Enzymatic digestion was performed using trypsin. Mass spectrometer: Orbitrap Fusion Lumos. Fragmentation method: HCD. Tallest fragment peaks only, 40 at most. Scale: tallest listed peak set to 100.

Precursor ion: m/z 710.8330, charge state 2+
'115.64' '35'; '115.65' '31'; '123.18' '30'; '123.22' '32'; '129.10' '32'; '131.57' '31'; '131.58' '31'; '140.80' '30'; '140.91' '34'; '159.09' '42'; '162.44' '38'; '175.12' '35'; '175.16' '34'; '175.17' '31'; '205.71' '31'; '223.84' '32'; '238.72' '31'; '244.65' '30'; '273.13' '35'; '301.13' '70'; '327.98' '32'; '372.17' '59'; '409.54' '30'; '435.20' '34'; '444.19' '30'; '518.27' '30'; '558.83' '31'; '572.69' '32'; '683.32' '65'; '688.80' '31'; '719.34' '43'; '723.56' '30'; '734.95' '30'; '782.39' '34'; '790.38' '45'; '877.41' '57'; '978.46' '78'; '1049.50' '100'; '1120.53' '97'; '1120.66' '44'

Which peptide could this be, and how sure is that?
NWAATSAGGSGANTR
Assignment confidence: 99%

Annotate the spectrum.
y12 1049.50
y13 1120.53
y11 978.46
b2 301.13
b3 372.17
y10 877.41
y9 790.38
y8 719.34
imm. W 159.09
a2 273.13
y1 175.12
y5 518.27